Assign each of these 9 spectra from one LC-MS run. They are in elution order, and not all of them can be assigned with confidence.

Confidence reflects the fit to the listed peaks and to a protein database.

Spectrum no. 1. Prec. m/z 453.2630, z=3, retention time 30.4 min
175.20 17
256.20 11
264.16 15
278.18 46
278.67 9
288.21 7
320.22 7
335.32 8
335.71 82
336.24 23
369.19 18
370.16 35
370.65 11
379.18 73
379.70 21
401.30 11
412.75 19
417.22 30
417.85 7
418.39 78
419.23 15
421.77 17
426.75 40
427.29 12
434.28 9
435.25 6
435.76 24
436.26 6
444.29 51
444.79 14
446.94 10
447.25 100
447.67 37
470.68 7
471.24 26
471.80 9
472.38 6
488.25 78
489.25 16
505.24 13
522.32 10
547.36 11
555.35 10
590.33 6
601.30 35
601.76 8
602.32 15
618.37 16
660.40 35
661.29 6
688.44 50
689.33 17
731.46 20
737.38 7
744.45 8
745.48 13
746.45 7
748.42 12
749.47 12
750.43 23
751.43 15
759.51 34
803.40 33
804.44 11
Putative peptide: [+304.2071]-LHDSLAIER
How sure: very high, 99%
Taxon: Homo sapiens
Ion assignments:
175.20 17 y1
256.20 11 n/a
264.16 15 n/a
278.18 46 b2^2
278.67 9 n/a
288.21 7 n/a
320.22 7 n/a
335.32 8 n/a
335.71 82 n/a
336.24 23 n/a
369.19 18 n/a
370.16 35 b4-18^2
370.65 11 n/a
379.18 73 b4^2
379.70 21 n/a
401.30 11 n/a
412.75 19 n/a
417.22 30 y3
417.85 7 n/a
418.39 78 b1
419.23 15 b1+i
421.77 17 n/a
426.75 40 b5-18^2
427.29 12 n/a
434.28 9 n/a
435.25 6 n/a
435.76 24 b5^2
436.26 6 n/a
444.29 51 n/a
444.79 14 n/a
446.94 10 n/a
447.25 100 precursor-18^3
447.67 37 n/a
470.68 7 y8^2
471.24 26 n/a
471.80 9 n/a
472.38 6 n/a
488.25 78 y4
489.25 16 y4+i
505.24 13 n/a
522.32 10 n/a
547.36 11 n/a
555.35 10 b2
590.33 6 n/a
601.30 35 y5
601.76 8 n/a
602.32 15 n/a
618.37 16 n/a
660.40 35 n/a
661.29 6 n/a
688.44 50 y6
689.33 17 y6+i
731.46 20 n/a
737.38 7 n/a
744.45 8 n/a
745.48 13 n/a
746.45 7 n/a
748.42 12 n/a
749.47 12 n/a
750.43 23 n/a
751.43 15 n/a
759.51 34 n/a
803.40 33 y7
804.44 11 y7+i

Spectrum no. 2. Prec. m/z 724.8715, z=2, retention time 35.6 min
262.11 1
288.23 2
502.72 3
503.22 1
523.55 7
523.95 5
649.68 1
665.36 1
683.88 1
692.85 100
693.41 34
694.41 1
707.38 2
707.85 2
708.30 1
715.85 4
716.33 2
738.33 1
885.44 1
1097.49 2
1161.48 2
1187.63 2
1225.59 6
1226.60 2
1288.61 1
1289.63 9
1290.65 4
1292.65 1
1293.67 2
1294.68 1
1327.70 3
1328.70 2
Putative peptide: [+304.2071]-SSSATYMELR
How sure: low, 60%
Ion assignments:
262.11 1 n/a
288.23 2 y2
502.72 3 n/a
503.22 1 n/a
523.55 7 n/a
523.95 5 n/a
649.68 1 n/a
665.36 1 n/a
683.88 1 n/a
692.85 100 n/a
693.41 34 y5-18
694.41 1 n/a
707.38 2 n/a
707.85 2 n/a
708.30 1 n/a
715.85 4 precursor-18^2
716.33 2 n/a
738.33 1 n/a
885.44 1 n/a
1097.49 2 n/a
1161.48 2 n/a
1187.63 2 n/a
1225.59 6 n/a
1226.60 2 n/a
1288.61 1 n/a
1289.63 9 n/a
1290.65 4 n/a
1292.65 1 n/a
1293.67 2 n/a
1294.68 1 n/a
1327.70 3 n/a
1328.70 2 n/a

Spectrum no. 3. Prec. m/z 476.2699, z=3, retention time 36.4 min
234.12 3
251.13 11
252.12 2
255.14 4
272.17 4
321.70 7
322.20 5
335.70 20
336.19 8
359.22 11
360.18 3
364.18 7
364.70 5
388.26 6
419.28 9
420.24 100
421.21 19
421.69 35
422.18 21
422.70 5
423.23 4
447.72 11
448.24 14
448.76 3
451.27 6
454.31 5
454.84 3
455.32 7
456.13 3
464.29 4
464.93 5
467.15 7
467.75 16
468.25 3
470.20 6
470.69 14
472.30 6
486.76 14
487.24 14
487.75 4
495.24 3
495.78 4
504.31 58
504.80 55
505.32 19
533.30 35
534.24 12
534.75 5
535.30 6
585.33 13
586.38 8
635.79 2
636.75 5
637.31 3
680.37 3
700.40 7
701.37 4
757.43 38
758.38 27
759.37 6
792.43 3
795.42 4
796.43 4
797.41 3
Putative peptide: [+304.2071]-DLHGDLLSPR
How sure: very high, 99%
Taxon: Homo sapiens
Ion assignments:
234.12 3 n/a
251.13 11 n/a
252.12 2 n/a
255.14 4 y2-17
272.17 4 y2
321.70 7 n/a
322.20 5 n/a
335.70 20 b3^2
336.19 8 n/a
359.22 11 y3
360.18 3 y3+i
364.18 7 n/a
364.70 5 n/a
388.26 6 n/a
419.28 9 n/a
420.24 100 b1
421.21 19 b1+i
421.69 35 b5^2
422.18 21 n/a
422.70 5 n/a
423.23 4 n/a
447.72 11 n/a
448.24 14 y8^2
448.76 3 n/a
451.27 6 n/a
454.31 5 y4-18
454.84 3 n/a
455.32 7 n/a
456.13 3 n/a
464.29 4 n/a
464.93 5 n/a
467.15 7 n/a
467.75 16 n/a
468.25 3 n/a
470.20 6 n/a
470.69 14 n/a
472.30 6 y4
486.76 14 n/a
487.24 14 n/a
487.75 4 n/a
495.24 3 n/a
495.78 4 n/a
504.31 58 y9^2
504.80 55 n/a
505.32 19 n/a
533.30 35 b2
534.24 12 b2+i
534.75 5 n/a
535.30 6 n/a
585.33 13 y5
586.38 8 n/a
635.79 2 n/a
636.75 5 n/a
637.31 3 n/a
680.37 3 n/a
700.40 7 y6
701.37 4 y6+i
757.43 38 y7
758.38 27 n/a
759.37 6 n/a
792.43 3 n/a
795.42 4 n/a
796.43 4 n/a
797.41 3 n/a

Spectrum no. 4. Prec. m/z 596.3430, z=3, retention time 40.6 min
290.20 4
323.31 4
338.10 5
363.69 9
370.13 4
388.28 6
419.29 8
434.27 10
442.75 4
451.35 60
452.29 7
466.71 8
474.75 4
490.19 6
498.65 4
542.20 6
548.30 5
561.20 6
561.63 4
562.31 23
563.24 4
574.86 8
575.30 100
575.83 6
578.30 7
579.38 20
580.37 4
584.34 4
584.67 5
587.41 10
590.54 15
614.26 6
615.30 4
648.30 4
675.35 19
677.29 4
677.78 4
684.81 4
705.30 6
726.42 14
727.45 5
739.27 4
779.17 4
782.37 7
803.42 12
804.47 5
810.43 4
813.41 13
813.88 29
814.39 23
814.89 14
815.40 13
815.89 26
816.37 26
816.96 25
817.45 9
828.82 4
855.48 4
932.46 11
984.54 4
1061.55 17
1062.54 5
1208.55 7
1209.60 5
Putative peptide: [+304.2071]-EIEDLRFEK[+304.2071]
How sure: very high, 98%
Taxon: Homo sapiens
Ion assignments:
290.20 4 n/a
323.31 4 n/a
338.10 5 n/a
363.69 9 n/a
370.13 4 n/a
388.28 6 n/a
419.29 8 n/a
434.27 10 b1
442.75 4 n/a
451.35 60 y1
452.29 7 y1+i
466.71 8 n/a
474.75 4 n/a
490.19 6 n/a
498.65 4 n/a
542.20 6 n/a
548.30 5 n/a
561.20 6 n/a
561.63 4 n/a
562.31 23 y2-18
563.24 4 y2-18+i
574.86 8 n/a
575.30 100 n/a
575.83 6 n/a
578.30 7 n/a
579.38 20 n/a
580.37 4 n/a
584.34 4 n/a
584.67 5 n/a
587.41 10 n/a
590.54 15 precursor-18^3
614.26 6 n/a
615.30 4 n/a
648.30 4 a3
675.35 19 n/a
677.29 4 n/a
677.78 4 n/a
684.81 4 n/a
705.30 6 n/a
726.42 14 n/a
727.45 5 n/a
739.27 4 n/a
779.17 4 n/a
782.37 7 n/a
803.42 12 n/a
804.47 5 n/a
810.43 4 n/a
813.41 13 n/a
813.88 29 n/a
814.39 23 n/a
814.89 14 n/a
815.40 13 n/a
815.89 26 n/a
816.37 26 n/a
816.96 25 n/a
817.45 9 n/a
828.82 4 n/a
855.48 4 n/a
932.46 11 n/a
984.54 4 n/a
1061.55 17 n/a
1062.54 5 n/a
1208.55 7 n/a
1209.60 5 n/a

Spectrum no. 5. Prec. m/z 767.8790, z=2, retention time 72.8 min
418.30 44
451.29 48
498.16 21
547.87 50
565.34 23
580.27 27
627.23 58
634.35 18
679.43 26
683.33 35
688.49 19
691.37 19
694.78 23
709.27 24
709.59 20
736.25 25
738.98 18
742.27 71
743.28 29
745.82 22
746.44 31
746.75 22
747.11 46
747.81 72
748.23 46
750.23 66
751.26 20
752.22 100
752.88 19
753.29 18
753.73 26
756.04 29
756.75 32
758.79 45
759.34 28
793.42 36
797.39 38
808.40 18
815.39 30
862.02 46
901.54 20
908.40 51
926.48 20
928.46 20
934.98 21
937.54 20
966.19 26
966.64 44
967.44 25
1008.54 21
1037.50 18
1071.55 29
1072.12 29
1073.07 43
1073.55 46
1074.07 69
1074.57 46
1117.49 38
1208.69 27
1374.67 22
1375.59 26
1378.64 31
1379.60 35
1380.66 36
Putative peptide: [+304.2071]-IFLDDEC[+57.0215]YR
How sure: very high, 98%
Taxon: Homo sapiens
Ion assignments:
418.30 44 b1
451.29 48 n/a
498.16 21 y3
547.87 50 n/a
565.34 23 b2
580.27 27 n/a
627.23 58 y4
634.35 18 n/a
679.43 26 n/a
683.33 35 n/a
688.49 19 n/a
691.37 19 n/a
694.78 23 n/a
709.27 24 n/a
709.59 20 n/a
736.25 25 n/a
738.98 18 n/a
742.27 71 y5
743.28 29 y5+i
745.82 22 n/a
746.44 31 n/a
746.75 22 n/a
747.11 46 n/a
747.81 72 n/a
748.23 46 n/a
750.23 66 n/a
751.26 20 n/a
752.22 100 n/a
752.88 19 n/a
753.29 18 n/a
753.73 26 n/a
756.04 29 n/a
756.75 32 n/a
758.79 45 precursor-18^2
759.34 28 n/a
793.42 36 b4
797.39 38 n/a
808.40 18 n/a
815.39 30 n/a
862.02 46 n/a
901.54 20 n/a
908.40 51 b5
926.48 20 n/a
928.46 20 n/a
934.98 21 n/a
937.54 20 n/a
966.19 26 n/a
966.64 44 n/a
967.44 25 n/a
1008.54 21 n/a
1037.50 18 b6
1071.55 29 n/a
1072.12 29 n/a
1073.07 43 n/a
1073.55 46 n/a
1074.07 69 n/a
1074.57 46 n/a
1117.49 38 y8
1208.69 27 n/a
1374.67 22 n/a
1375.59 26 n/a
1378.64 31 n/a
1379.60 35 n/a
1380.66 36 n/a

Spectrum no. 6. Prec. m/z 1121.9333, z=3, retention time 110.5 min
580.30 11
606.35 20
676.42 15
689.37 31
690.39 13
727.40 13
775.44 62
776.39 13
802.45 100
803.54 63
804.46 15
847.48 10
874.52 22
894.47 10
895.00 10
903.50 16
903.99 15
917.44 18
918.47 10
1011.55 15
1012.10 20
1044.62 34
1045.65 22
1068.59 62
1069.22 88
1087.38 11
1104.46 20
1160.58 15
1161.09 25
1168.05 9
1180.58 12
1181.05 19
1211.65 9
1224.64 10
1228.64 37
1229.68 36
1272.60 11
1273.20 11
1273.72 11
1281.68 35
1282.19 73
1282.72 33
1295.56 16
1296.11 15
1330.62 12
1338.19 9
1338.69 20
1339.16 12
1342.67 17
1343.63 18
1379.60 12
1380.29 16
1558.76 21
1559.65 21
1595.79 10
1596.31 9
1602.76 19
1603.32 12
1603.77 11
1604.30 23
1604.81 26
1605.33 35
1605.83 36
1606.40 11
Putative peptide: [+304.2071]-TAEPLLDK[+304.2071]ESISENPTLDLPC[+57.0215]SIGR
How sure: very high, 99%
Taxon: Homo sapiens
Ion assignments:
580.30 11 n/a
606.35 20 b3
676.42 15 n/a
689.37 31 y6
690.39 13 y6+i
727.40 13 y13-18^2
775.44 62 n/a
776.39 13 n/a
802.45 100 y7
803.54 63 y7+i
804.46 15 n/a
847.48 10 n/a
874.52 22 n/a
894.47 10 n/a
895.00 10 n/a
903.50 16 b11^2
903.99 15 n/a
917.44 18 y8
918.47 10 y8+i
1011.55 15 b13^2
1012.10 20 n/a
1044.62 34 b7
1045.65 22 b7+i
1068.59 62 b14^2
1069.22 88 n/a
1087.38 11 n/a
1104.46 20 n/a
1160.58 15 n/a
1161.09 25 y18^2
1168.05 9 n/a
1180.58 12 n/a
1181.05 19 n/a
1211.65 9 y11-17
1224.64 10 b17^2
1228.64 37 y11
1229.68 36 n/a
1272.60 11 n/a
1273.20 11 n/a
1273.72 11 n/a
1281.68 35 n/a
1282.19 73 b18^2
1282.72 33 n/a
1295.56 16 n/a
1296.11 15 n/a
1330.62 12 n/a
1338.19 9 n/a
1338.69 20 b19^2
1339.16 12 n/a
1342.67 17 y12
1343.63 18 y12+i
1379.60 12 y22^2
1380.29 16 n/a
1558.76 21 y14
1559.65 21 y14+i
1595.79 10 n/a
1596.31 9 n/a
1602.76 19 n/a
1603.32 12 n/a
1603.77 11 n/a
1604.30 23 n/a
1604.81 26 n/a
1605.33 35 n/a
1605.83 36 b9
1606.40 11 n/a

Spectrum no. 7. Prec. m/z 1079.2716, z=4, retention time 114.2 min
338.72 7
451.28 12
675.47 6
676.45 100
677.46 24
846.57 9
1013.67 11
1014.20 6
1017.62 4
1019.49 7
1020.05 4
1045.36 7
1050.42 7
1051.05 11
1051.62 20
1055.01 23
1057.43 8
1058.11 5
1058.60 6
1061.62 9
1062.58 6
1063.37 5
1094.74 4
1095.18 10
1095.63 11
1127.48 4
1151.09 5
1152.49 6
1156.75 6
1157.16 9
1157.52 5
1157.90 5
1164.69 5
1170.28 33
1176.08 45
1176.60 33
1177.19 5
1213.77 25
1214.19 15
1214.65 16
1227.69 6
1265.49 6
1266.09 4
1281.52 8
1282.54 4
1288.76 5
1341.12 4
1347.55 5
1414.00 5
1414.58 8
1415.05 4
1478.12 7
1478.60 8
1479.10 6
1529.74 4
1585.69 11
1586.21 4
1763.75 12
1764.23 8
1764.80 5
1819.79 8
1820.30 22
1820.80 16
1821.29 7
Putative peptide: [+42.0106]-ATEHVNGNGTEEPM[+15.9949]DTTSAVIHSENFQTLLDAGLPQK[+304.2071]
How sure: high, 90%
Taxon: Homo sapiens
Ion assignments:
338.72 7 n/a
451.28 12 y1
675.47 6 n/a
676.45 100 y3
677.46 24 y3+i
846.57 9 y5
1013.67 11 n/a
1014.20 6 n/a
1017.62 4 n/a
1019.49 7 n/a
1020.05 4 n/a
1045.36 7 n/a
1050.42 7 b20^2
1051.05 11 n/a
1051.62 20 n/a
1055.01 23 y26^3
1057.43 8 b29^3
1058.11 5 n/a
1058.60 6 n/a
1061.62 9 n/a
1062.58 6 n/a
1063.37 5 n/a
1094.74 4 n/a
1095.18 10 b30^3
1095.63 11 n/a
1127.48 4 n/a
1151.09 5 n/a
1152.49 6 b11
1156.75 6 n/a
1157.16 9 b32^3
1157.52 5 n/a
1157.90 5 n/a
1164.69 5 n/a
1170.28 33 b33-18^3 or b33-17^3
1176.08 45 n/a
1176.60 33 n/a
1177.19 5 n/a
1213.77 25 b34^3
1214.19 15 n/a
1214.65 16 n/a
1227.69 6 y20-18^2
1265.49 6 n/a
1266.09 4 n/a
1281.52 8 b12
1282.54 4 b12+i
1288.76 5 n/a
1341.12 4 n/a
1347.55 5 n/a
1414.00 5 b26^2
1414.58 8 n/a
1415.05 4 n/a
1478.12 7 b27^2
1478.60 8 n/a
1479.10 6 n/a
1529.74 4 n/a
1585.69 11 b29^2
1586.21 4 n/a
1763.75 12 b33^2
1764.23 8 n/a
1764.80 5 n/a
1819.79 8 n/a
1820.30 22 b34^2
1820.80 16 n/a
1821.29 7 n/a

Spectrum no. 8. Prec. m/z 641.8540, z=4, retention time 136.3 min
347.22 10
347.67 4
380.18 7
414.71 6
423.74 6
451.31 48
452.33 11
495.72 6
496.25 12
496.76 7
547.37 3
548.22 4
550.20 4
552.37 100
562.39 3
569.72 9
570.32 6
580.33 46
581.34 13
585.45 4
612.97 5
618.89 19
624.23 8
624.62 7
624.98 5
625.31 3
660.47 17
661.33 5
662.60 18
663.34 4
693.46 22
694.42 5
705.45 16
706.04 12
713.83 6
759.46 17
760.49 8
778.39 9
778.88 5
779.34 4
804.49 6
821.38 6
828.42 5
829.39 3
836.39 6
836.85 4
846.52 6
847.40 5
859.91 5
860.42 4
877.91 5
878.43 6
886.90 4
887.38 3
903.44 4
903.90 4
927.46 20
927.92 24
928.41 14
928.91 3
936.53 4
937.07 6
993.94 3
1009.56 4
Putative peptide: [+304.2071]-ELLVSYEEEQFTVLEK[+304.2071]
How sure: very high, 99%
Taxon: Homo sapiens
Ion assignments:
347.22 10 y3^2
347.67 4 n/a
380.18 7 n/a
414.71 6 n/a
423.74 6 n/a
451.31 48 y1
452.33 11 y1+i
495.72 6 n/a
496.25 12 n/a
496.76 7 n/a
547.37 3 b2
548.22 4 n/a
550.20 4 n/a
552.37 100 n/a
562.39 3 y2-18
569.72 9 n/a
570.32 6 n/a
580.33 46 y2
581.34 13 y2+i
585.45 4 n/a
612.97 5 n/a
618.89 19 n/a
624.23 8 n/a
624.62 7 n/a
624.98 5 n/a
625.31 3 n/a
660.47 17 b3
661.33 5 b3+i
662.60 18 n/a
663.34 4 n/a
693.46 22 y3
694.42 5 y3+i
705.45 16 n/a
706.04 12 n/a
713.83 6 n/a
759.46 17 b4
760.49 8 b4+i
778.39 9 y10^2
778.88 5 n/a
779.34 4 n/a
804.49 6 n/a
821.38 6 n/a
828.42 5 n/a
829.39 3 n/a
836.39 6 b11^2
836.85 4 n/a
846.52 6 b5
847.40 5 n/a
859.91 5 y11^2
860.42 4 n/a
877.91 5 n/a
878.43 6 n/a
886.90 4 b12^2
887.38 3 n/a
903.44 4 y12^2
903.90 4 n/a
927.46 20 b13-18^2
927.92 24 n/a
928.41 14 n/a
928.91 3 n/a
936.53 4 b13^2
937.07 6 n/a
993.94 3 n/a
1009.56 4 n/a

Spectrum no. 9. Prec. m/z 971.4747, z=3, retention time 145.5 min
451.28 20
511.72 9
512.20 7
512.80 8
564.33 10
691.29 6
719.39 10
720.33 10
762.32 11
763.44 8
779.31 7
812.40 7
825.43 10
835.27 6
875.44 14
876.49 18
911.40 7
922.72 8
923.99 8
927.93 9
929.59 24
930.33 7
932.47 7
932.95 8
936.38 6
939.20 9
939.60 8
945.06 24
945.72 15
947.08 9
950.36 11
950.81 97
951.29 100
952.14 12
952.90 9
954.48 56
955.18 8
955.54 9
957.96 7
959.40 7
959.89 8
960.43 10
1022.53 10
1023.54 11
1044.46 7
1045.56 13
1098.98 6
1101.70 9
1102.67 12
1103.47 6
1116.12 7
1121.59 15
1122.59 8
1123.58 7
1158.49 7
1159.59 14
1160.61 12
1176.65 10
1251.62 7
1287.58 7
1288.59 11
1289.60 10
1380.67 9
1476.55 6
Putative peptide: [+304.2071]-DVENIM[+15.9949]VEEFVEGGPLDLFM[+15.9949]HR
How sure: high, 90%
Taxon: Homo sapiens
Ion assignments:
451.28 20 n/a
511.72 9 n/a
512.20 7 n/a
512.80 8 n/a
564.33 10 n/a
691.29 6 n/a
719.39 10 y5
720.33 10 n/a
762.32 11 b4
763.44 8 n/a
779.31 7 n/a
812.40 7 n/a
825.43 10 n/a
835.27 6 n/a
875.44 14 b5
876.49 18 n/a
911.40 7 n/a
922.72 8 n/a
923.99 8 n/a
927.93 9 n/a
929.59 24 n/a
930.33 7 n/a
932.47 7 n/a
932.95 8 n/a
936.38 6 n/a
939.20 9 n/a
939.60 8 n/a
945.06 24 n/a
945.72 15 n/a
947.08 9 n/a
950.36 11 n/a
950.81 97 n/a
951.29 100 n/a
952.14 12 n/a
952.90 9 n/a
954.48 56 n/a
955.18 8 n/a
955.54 9 n/a
957.96 7 n/a
959.40 7 n/a
959.89 8 n/a
960.43 10 n/a
1022.53 10 b6
1023.54 11 n/a
1044.46 7 y8
1045.56 13 n/a
1098.98 6 n/a
1101.70 9 y9
1102.67 12 n/a
1103.47 6 n/a
1116.12 7 n/a
1121.59 15 b7
1122.59 8 b7+i
1123.58 7 n/a
1158.49 7 y10
1159.59 14 n/a
1160.61 12 n/a
1176.65 10 n/a
1251.62 7 n/a
1287.58 7 y11
1288.59 11 n/a
1289.60 10 n/a
1380.67 9 n/a
1476.55 6 n/a

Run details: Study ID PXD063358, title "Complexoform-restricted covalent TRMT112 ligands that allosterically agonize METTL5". The material is from Homo sapiens. Recorded for this sample: strain: Ramos; material: cells; extract: streptavidin enrichment of probe-labelled proteins (protein-directed ABPP); method: TMT multiplex, MS3, Orbitrap; multiplexed conditions: DMSO or competitors FWG-1A, FWG-1B, FWG-2A, FWG-2B (50 µM, 3 h) followed by alkyne probes FWG-3A, FWG-3B, FWG-4A, FWG-4B (10 µM, 1 h); fraction: 06. Digestion: trypsin. Fragmentation used: CID. Fragment masses are of low resolution, good to about 0.5 m/z.